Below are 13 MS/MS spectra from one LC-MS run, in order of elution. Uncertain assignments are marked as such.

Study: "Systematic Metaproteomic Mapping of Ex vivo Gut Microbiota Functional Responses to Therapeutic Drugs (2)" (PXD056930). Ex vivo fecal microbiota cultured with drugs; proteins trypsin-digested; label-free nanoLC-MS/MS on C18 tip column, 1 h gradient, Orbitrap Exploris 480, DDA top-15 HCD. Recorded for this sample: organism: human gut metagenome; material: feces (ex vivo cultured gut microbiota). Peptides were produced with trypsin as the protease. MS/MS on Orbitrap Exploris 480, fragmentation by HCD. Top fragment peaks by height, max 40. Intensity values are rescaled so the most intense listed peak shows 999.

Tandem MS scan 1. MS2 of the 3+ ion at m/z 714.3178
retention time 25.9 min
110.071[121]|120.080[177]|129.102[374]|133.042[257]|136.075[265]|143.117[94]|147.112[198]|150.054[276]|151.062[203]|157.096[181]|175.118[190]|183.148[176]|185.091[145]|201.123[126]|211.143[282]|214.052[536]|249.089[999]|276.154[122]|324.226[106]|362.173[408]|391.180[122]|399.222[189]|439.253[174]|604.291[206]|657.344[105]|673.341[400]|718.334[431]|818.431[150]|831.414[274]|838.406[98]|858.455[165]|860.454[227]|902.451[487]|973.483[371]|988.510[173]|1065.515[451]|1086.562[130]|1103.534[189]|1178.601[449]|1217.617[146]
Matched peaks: y1 = 175.118, y6 = 673.341, y8 = 858.455, y9 = 973.483, y10 = 1086.562, imm C(cam) = 133.042
Top hit: AGIC[+57.0215]GSC[+57.0215]AM[+15.9949]MIN[+0.9840]GKPGLAC[+57.0215]R
Certainty: 75%
Alternative assignments: AGIC[+57.0215]GSC[+57.0215]AMM[+15.9949]IN[+0.9840]GKPGLAC[+57.0215]R, 15%
Same sequence; the site is what is uncertain.

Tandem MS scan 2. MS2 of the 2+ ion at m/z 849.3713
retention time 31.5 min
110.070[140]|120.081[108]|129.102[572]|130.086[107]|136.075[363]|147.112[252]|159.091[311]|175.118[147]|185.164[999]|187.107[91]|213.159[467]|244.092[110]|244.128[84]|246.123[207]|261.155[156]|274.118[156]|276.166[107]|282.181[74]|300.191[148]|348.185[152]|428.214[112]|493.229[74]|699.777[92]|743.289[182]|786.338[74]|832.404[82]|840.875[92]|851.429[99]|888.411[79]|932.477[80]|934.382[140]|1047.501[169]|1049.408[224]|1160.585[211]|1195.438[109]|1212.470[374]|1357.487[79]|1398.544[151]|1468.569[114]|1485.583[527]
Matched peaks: y1 = 147.112, y2 = 261.155, y3 = 348.185, y9 = 1049.408, y10 = 1212.470, y11 = 1398.544, y11²⁺ = 699.777, y12 = 1485.583, y12²⁺ = 743.289, b2 = 213.159, b3 = 300.191, b6 = 786.338, y1-H2O = 129.102, y1-NH3 = 130.086, y2-NH3 = 244.128, y10-NH3 = 1195.438, b3-H2O = 282.181, a2 = 185.164, internal VS = 187.107, internal NE = 244.092, internal SW-CO = 246.123, internal SW = 274.118, imm Y = 136.075, imm W = 159.091
Top hit: LVSWYDNETGYSNK + a sodium ion in place of a proton (+21.982 Da) (site open)
Certainty: 90%
Alternative assignments: n/a

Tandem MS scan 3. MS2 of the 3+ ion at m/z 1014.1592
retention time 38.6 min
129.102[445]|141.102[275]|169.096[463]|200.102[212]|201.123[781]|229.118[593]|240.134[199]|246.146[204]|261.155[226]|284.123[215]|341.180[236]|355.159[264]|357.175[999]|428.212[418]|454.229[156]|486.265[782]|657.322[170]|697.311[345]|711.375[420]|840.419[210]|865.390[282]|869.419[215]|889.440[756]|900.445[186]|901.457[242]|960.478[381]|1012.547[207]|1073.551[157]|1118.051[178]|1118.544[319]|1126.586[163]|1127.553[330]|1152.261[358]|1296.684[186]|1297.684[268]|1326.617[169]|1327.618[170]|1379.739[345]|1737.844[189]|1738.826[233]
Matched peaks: y2 = 261.155, y8 = 889.440, y9 = 960.478, y10 = 1073.551, b8 = 901.457, y1-H2O = 129.102, b13-NH3²⁺ = 657.322
Top hit: TLTKDDQVISAASC[+57.0215]TTNC[+57.0215]LAPMADTLNK at M+1
Certainty: 55%
Alternative assignments: something else, 45%

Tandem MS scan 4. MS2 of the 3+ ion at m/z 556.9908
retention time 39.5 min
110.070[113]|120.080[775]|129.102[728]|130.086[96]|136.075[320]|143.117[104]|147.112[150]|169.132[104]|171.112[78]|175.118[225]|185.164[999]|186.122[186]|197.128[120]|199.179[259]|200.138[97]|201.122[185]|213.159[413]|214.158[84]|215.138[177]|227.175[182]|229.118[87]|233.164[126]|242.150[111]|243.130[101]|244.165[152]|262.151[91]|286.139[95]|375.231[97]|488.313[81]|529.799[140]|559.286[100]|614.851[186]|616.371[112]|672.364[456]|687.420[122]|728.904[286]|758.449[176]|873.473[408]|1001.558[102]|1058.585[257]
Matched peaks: y1 = 175.118, y2 = 262.151, y3 = 375.231, y4 = 488.313, y5 = 616.371, y6 = 687.420, y7 = 758.449, y8 = 873.473, y9 = 1001.558, y10 = 1058.585, y10²⁺ = 529.799, y12²⁺ = 614.851, y13²⁺ = 672.364, y14²⁺ = 728.904, b2 = 213.159, a2 = 185.164, internal GL-CO = 143.117, internal GL = 171.112, internal GK = 186.122, internal IL-CO = 199.179, internal IS = 201.122, internal IL = 227.175, internal LN[+0.9840] = 229.118, internal QI = 242.150, internal LN[+0.9840]G = 286.139
Top hit: VILN[+0.9840]GLGKDAAQIISR
Certainty: 99%
Alternative assignments: n/a
Bond coverage: 13 of 15

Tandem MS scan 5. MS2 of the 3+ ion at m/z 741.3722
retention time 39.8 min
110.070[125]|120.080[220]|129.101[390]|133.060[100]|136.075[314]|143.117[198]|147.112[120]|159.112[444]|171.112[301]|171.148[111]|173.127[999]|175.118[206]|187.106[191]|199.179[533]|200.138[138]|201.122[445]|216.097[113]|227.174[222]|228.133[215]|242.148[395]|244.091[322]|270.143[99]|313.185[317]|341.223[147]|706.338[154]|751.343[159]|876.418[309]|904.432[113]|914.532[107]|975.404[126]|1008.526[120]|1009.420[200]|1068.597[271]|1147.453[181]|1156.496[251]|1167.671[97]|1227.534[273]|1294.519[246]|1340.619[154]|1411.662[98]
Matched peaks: y1 = 175.118, y7 = 706.338, y11 = 1156.496, y12 = 1227.534, y13 = 1340.619, y14 = 1411.662, y18²⁺ = 876.418, b2 = 227.174, a2 = 199.179, internal PTA = 270.143, imm F = 120.080
Top hit: IINEPTAAALAFGMDKGGSSDR at M+1
Certainty: 90%
Alternative assignments: n/a
Bond coverage: 8 of 21

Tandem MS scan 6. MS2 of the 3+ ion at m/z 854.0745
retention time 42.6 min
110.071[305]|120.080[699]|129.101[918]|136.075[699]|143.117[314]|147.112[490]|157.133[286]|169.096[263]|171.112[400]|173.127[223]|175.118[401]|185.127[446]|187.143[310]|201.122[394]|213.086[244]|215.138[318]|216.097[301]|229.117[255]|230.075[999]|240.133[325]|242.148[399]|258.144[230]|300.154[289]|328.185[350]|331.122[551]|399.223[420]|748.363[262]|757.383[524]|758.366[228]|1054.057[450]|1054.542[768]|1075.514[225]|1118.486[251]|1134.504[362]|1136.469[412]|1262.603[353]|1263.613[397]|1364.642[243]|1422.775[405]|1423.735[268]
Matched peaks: y1 = 147.112, y3²⁺ = 187.143, y10 = 1134.504, b3 = 328.185, b4 = 399.223, y1-H2O = 129.101
Top hit: VDIALPC[+57.0215]ATQNELN[+0.9840]GEDAC[+57.0215]NLIK at M+1
Certainty: 30%
Alternative assignments: VDIALPC[+57.0215]ATQNELNGEDAC[+57.0215]N[+0.9840]LIK at M+1, 10%; something else, 60%

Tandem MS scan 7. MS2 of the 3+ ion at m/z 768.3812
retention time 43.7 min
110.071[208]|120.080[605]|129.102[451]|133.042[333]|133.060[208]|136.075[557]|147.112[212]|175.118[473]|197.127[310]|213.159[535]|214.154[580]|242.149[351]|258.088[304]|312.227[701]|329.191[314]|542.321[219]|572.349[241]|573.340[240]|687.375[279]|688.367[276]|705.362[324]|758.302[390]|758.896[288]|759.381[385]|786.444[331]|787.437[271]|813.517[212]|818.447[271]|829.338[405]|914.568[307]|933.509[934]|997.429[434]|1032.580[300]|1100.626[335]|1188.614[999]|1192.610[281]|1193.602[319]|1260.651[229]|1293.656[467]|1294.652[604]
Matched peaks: y1 = 175.118, y3 = 329.191, y6 = 705.362, y7 = 818.447, y10 = 1188.614, b7 = 758.302, b8 = 829.338, b10-H2O = 997.429, imm H = 110.071, imm F = 120.080, imm C(cam) = 133.042, imm Y = 136.075
Top hit: HFADTADAVSVPC[+57.0215]ILYNVPGR at M+1
Certainty: 90%
Alternative assignments: n/a
Bond coverage: 7 of 20

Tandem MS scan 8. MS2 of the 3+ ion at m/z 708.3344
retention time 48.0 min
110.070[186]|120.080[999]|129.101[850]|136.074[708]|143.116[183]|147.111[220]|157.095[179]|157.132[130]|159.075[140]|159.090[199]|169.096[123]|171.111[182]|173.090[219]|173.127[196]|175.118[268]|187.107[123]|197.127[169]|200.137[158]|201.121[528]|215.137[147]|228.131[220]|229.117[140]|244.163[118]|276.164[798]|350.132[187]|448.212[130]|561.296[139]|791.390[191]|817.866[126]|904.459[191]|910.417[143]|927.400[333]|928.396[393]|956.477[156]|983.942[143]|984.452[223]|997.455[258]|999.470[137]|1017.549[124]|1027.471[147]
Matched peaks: y1 = 175.118, y2 = 276.164, y4 = 448.212, y5 = 561.296, y8 = 910.417, y9 = 997.455, y17²⁺ = 927.400, y18²⁺ = 983.942, b2 = 157.095, b9 = 928.396, b10 = 1027.471, a2 = 129.101, a10 = 999.470, internal LG-CO = 143.116, internal VS-H2O = 169.096, internal LG = 171.111, internal VS = 187.107, internal SDF = 350.132, imm F = 120.080, imm Y = 136.074, y18²⁺ M+1 = 984.452
Top hit: GVLGYTEDAVVSSDFLGDTR with a sodium ion in place of a proton (+21.982 Da) (unlocalised)
Certainty: 90%
Alternative assignments: n/a

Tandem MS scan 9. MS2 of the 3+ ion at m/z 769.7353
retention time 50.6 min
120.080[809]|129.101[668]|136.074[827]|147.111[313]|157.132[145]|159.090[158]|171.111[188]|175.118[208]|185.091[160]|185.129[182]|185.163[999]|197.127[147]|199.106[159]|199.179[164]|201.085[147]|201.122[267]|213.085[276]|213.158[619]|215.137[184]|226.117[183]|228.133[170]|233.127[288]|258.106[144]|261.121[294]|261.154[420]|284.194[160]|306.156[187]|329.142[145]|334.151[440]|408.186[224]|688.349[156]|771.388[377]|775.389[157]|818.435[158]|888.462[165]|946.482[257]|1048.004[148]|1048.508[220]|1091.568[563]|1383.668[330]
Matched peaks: y1 = 147.111, y2 = 261.154, y19²⁺ = 1048.004, b2 = 213.158, b3 = 284.194, b8 = 818.435, b9 = 946.482, y1-H2O = 129.101, a2 = 185.163, y19²⁺ M+1 = 1048.508
Top hit: VLAEQALAQPTTDELMTLVNK and a sodium ion in place of a proton (+21.982 Da), position not fixed by the fragments
Certainty: 40%
Alternative assignments: something else, 60%

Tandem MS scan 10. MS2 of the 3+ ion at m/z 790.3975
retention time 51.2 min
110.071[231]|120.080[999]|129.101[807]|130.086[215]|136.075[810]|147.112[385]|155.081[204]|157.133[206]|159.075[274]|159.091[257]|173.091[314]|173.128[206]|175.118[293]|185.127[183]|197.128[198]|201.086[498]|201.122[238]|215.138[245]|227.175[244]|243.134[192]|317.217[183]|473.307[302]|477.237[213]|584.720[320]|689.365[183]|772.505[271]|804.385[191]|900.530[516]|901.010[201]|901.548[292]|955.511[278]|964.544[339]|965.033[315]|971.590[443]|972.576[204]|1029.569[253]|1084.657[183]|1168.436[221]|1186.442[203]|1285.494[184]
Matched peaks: y1 = 147.112, y3 = 317.217, y5 = 473.307, y10 = 971.590, y11 = 1084.657, y20²⁺ = 955.511, b2 = 159.075, b13 = 1186.442, b14 = 1285.494, y1-H2O = 129.101, y1-NH3 = 130.086, b13-H2O = 1168.436
Top hit: TGDDAGDGTTTATVLAQSIVGVGLK + a sodium ion in place of a proton (+21.982 Da) (site open)
Certainty: 40%
Alternative assignments: something else, 60%

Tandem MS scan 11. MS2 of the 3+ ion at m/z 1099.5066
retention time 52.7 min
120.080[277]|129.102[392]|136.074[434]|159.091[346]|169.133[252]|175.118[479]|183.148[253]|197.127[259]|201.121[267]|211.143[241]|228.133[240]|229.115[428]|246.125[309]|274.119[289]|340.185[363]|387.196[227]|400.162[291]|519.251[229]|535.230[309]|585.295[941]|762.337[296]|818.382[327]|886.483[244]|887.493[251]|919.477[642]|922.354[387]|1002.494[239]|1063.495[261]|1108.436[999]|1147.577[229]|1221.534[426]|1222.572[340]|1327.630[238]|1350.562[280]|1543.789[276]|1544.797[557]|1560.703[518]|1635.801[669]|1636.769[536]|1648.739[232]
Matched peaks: y1 = 175.118, y4 = 519.251, y6 = 762.337, y7 = 922.354, y8 = 1108.436, y9 = 1221.534, y10 = 1350.562, y12 = 1560.703, b9 = 919.477, internal PLE = 340.185, imm F = 120.080, imm W = 159.091
Top hit: GATFDLSKVPVEESGMSPLEIWC[+57.0215]NESQER at M+1
Certainty: 90%
Alternative assignments: n/a
Bond coverage: 9 of 28

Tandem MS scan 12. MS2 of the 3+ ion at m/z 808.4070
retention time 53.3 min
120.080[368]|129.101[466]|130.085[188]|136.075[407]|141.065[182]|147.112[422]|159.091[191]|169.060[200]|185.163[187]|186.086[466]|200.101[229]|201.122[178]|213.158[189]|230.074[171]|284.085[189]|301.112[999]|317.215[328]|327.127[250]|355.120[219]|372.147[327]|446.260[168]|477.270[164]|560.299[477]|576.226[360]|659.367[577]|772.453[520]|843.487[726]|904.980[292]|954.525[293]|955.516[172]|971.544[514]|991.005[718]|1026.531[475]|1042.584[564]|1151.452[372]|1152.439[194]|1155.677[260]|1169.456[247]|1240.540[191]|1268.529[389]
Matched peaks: y1 = 147.112, y3 = 317.215, y4 = 446.260, y5 = 560.299, y6 = 659.367, y7 = 772.453, y8 = 843.487, y9 = 971.544, y10 = 1042.584, y11 = 1155.677, y20²⁺ = 991.005, y21²⁺ = 1026.531, b2 = 186.086, b3 = 301.112, b4 = 372.147, b13 = 1169.456, b14 = 1268.529, y1-H2O = 129.101, y1-NH3 = 130.085, y9-NH3 = 954.525, y9-H2O²⁺ = 477.270, b2-NH3 = 169.060, b3-NH3 = 284.085, b4-NH3 = 355.120, b13-H2O = 1151.452, b13-NH3 = 1152.439, a14 = 1240.540, internal VL-CO = 185.163, internal AQ = 200.101, internal TV = 201.122, internal VL = 213.158, internal ND = 230.074
Top hit: ANDAAGDGTTTATVLAQAIVNEGLK with a sodium ion in place of a proton (+21.982 Da); the site is not settled
Certainty: 90%
Alternative assignments: n/a

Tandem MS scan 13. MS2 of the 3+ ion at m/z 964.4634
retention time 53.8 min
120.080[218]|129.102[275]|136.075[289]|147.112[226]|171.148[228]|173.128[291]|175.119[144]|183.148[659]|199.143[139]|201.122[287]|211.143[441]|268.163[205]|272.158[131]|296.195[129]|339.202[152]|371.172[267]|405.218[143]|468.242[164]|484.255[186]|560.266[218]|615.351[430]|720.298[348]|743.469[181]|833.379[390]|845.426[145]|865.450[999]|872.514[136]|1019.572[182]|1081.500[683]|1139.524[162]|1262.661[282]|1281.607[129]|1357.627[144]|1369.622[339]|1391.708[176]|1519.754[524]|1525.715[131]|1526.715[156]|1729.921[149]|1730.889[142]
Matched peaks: y1 = 175.119, y9 = 1081.500, y11 = 1281.607, imm F = 120.080, imm Y = 136.075
Top hit: TAEDYLGEPVTEAVITVPAYFNDAQR and a sodium ion in place of a proton (+21.982 Da), position not fixed by the fragments
Certainty: 25%
Alternative assignments: something else, 75%